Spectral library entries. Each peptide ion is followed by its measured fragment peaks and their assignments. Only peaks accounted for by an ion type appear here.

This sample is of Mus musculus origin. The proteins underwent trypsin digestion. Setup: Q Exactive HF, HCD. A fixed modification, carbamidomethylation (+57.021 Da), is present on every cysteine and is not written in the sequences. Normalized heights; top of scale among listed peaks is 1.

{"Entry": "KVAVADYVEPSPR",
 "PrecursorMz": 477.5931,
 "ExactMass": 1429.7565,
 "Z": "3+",
 "Mz": [136.076,141.102,143.118,158.093,171.113,175.119,226.155,227.103,255.145,272.172,359.204,438.248,456.257,567.289,584.341,585.300,719.410,747.405],
 "rel": [0.58,0.05,0.07,0.08,0.06,0.30,0.19,0.07,0.22,0.19,0.14,0.09,1.00,0.09,0.21,0.18,0.05,0.14],
 "ion": ["imm(Y)","b3-H2O²⁺","VA-CO internal","y1-NH3","VA internal","y1","b5-H2O²⁺","EP internal","y2-NH3","y2","y3","y4-H2O","y4","y5-H2O","b6","y5","a7","b7"]}
Confidence: 99%

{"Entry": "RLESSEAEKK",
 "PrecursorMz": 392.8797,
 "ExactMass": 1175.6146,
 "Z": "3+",
 "Mz": [112.087,129.103,147.113,270.193,275.208,399.236,468.258,475.288,486.268,545.305,555.290,573.301],
 "rel": [0.14,1.00,0.14,0.28,0.19,0.33,0.17,0.20,0.18,0.10,0.19,0.16],
 "ion": ["imm(R-NH3)","y1-H2O","y1","b2","y2","b3","b4-H2O","y4","b4","a5","b5-H2O","b5"]}
Confidence: 99%

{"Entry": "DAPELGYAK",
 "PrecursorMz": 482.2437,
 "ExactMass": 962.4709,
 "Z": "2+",
 "Mz": [129.103,130.086,136.076,147.113,159.077,200.139,218.150,334.176,381.214,389.211,438.235,551.319,680.362,777.417],
 "rel": [1.00,0.31,0.38,0.36,0.47,0.11,0.18,0.15,0.12,0.12,0.24,0.33,0.20,0.16],
 "ion": ["y1-H2O","y1-NH3","imm(Y)","y1","a2","y2-H2O","y2","LGY internal","y3","y7²⁺","y4","y5","y6","y7"]}
Confidence: 99%